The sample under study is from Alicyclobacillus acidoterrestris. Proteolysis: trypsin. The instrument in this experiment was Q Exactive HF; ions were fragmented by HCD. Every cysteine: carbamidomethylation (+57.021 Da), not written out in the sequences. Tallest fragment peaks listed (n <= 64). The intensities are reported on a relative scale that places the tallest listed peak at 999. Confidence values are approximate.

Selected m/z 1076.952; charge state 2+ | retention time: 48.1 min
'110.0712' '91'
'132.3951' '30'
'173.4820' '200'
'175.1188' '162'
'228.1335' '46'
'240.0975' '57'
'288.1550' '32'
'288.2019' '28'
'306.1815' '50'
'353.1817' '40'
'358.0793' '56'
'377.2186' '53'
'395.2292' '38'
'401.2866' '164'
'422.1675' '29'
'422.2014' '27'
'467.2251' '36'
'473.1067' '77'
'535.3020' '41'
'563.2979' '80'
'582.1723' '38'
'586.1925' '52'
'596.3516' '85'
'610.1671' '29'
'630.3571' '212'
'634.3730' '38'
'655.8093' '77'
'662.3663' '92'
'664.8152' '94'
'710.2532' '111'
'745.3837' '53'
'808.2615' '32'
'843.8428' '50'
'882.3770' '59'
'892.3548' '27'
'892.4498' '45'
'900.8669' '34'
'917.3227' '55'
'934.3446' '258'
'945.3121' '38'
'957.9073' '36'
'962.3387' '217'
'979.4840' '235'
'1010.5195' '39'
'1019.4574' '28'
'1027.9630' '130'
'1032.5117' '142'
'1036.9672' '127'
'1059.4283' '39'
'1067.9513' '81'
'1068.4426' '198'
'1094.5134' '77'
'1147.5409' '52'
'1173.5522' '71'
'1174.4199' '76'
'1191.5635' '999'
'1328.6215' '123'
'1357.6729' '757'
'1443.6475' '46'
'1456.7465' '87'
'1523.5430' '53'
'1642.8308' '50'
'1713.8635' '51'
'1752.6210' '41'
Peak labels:
175.1188 → y1
288.2019 → y2
401.2866 → y3
630.3571 → y5
745.3837 → y6
892.4498 → y7
979.4840 → y8
1094.5134 → y9
1191.5635 → y10
1328.6215 → y11
664.8152 → y11++
1443.6475 → y12
843.8428 → y13++
900.8669 → y14++
240.0975 → b2
353.1817 → b3
467.2251 → b4
710.2532 → b5
962.3387 → b7
1174.4199 → b9
1523.5430 → b12
1752.6210 → b14
1173.5522 → y10-H2O
655.8093 → y11-H2O++
892.3548 → y14-NH3++
808.2615 → b6-NH3
945.3121 → b7-NH3
934.3446 → a7
1027.9630 → precursor-H3PO4++
1067.9513 → precursor-H2O++
1068.4426 → precursor-NH3++
228.1335 → int. LN
358.0793 → int. NY(ph)
473.1067 → int. NY(ph)D
586.1925 → int. LNY(ph)D
610.1671 → int. NY(ph)DH
110.0712 → imm. H
Hits:
  (pyro)-QQLNY(ph)DHPDSFDNDLLR - near certain
PTMs: cyclisation to pyroglutamate on the N-terminus and phosphorylation on Y5
Molecular formula: C90H130N25O35P
Theoretical neutral mass: 2151.8899 Da
Explained intensity: 64%
Bond coverage: 14 of 16
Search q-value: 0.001
Source protein: Uridine kinase (udk, T0CSV5)
Protein's organism: Alicyclobacillus acidoterrestris